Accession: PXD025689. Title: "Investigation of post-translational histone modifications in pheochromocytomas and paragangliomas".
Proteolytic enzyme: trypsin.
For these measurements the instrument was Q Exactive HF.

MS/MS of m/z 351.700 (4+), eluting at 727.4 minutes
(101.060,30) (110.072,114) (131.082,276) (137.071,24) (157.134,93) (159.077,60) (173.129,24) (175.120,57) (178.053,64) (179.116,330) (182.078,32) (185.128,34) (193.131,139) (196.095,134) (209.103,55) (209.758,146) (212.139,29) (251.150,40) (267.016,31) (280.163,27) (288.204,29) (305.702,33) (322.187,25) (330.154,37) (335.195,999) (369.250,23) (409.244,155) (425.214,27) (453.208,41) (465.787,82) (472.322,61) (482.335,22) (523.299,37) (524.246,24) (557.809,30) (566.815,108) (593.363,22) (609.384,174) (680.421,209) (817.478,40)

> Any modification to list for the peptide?
The answer is yes: propionylation on K10.

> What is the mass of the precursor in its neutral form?
Subtract 1.00728 from the m/z and multiply the result by 4: 1402.771 Da.

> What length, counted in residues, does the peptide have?
The peptide has 12 residues.

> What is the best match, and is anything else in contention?
1) SALSDLHAHK[Propionyl]LR | 90%

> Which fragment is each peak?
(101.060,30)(?) (110.072,114)(H immonium) (131.082,276)(a2+) (137.071,24)(?) (157.134,93)(?) (159.077,60)(b2+) (173.129,24)(?) (175.120,57)(y1+) (178.053,64)(?) (179.116,330)(?) (182.078,32)(?) (185.128,34)(?) (193.131,139)(?) (196.095,134)(?) (209.103,55)(?) (209.758,146)(?) (212.139,29)(?) (251.150,40)(?) (267.016,31)(?) (280.163,27)(?) (288.204,29)(y2+) (305.702,33)(?) (322.187,25)(internal LHA) (330.154,37)(?) (335.195,999)(?) (369.250,23)(?) (409.244,155)(y6++) (425.214,27)(?) (453.208,41)(internal SDLH) (465.787,82)(y7++) (472.322,61)(y3+) (482.335,22)(?) (523.299,37)(y8++) (524.246,24)(?) (557.809,30)(y9-H2O++) (566.815,108)(y9++) (593.363,22)(?) (609.384,174)(y4+) (680.421,209)(y5+) (817.478,40)(y6+)

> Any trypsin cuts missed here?
None.

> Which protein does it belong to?
Hemoglobin subunit alpha (HBA1, P69905), residues 82 to 93.